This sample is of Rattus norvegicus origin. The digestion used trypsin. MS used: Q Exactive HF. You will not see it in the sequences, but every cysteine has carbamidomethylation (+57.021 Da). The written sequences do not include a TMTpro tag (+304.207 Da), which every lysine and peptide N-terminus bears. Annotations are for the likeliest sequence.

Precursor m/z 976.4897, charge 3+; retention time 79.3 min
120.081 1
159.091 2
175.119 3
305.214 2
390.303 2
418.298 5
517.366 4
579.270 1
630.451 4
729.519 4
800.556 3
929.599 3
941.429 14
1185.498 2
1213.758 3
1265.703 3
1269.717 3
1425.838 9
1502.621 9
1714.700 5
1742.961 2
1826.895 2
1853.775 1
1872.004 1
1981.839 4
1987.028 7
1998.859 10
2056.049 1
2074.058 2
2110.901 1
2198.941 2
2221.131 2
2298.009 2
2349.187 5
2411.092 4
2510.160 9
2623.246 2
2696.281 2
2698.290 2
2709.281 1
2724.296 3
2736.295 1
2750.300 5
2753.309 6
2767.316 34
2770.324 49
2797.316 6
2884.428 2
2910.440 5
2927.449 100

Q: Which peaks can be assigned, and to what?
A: [(120.081, "F immonium"), (159.091, "W immonium"), (175.119, "y1"), (305.214, "whole tag"), (390.303, "a1"), (418.298, "b1"), (517.366, "b2"), (579.270, "y4"), (630.451, "b3"), (729.519, "b4"), (800.556, "b5"), (929.599, "b6"), (941.429, "y7"), (1185.498, "y9"), (1213.758, "b8"), (1425.838, "b10"), (1502.621, "y12"), (1714.700, "y14"), (1742.961, "b13"), (1853.775, "y15-NH3"), (1872.004, "b14"), (1981.839, "y16-NH3"), (1987.028, "b15"), (1998.859, "y16"), (2056.049, "b16-H2O"), (2074.058, "b16"), (2198.941, "y18"), (2221.131, "b17"), (2298.009, "y19"), (2349.187, "b18"), (2411.092, "y20"), (2510.160, "y21"), (2736.295, "b21-NH3"), (2927.449, "precursor")]

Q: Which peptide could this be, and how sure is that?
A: IVIVAEQRPDSTEEDSFQWMSR
Match confidence: 99%
Other possibilities: nothing close

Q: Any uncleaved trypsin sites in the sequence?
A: The peptide contains none.

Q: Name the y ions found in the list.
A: y1, y4, y7, y9, y12, y14, y16, y18, y19, y20 and y21.

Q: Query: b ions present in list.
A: b1, b2, b3, b4, b5, b6, b8, b10, b13, b14, b15, b16, b17 and b18.

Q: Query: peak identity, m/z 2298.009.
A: That's y19 at m/z 2298.009, in other words the last 19 residues (VAEQRPDSTEEDSFQWMSR), charge 1+.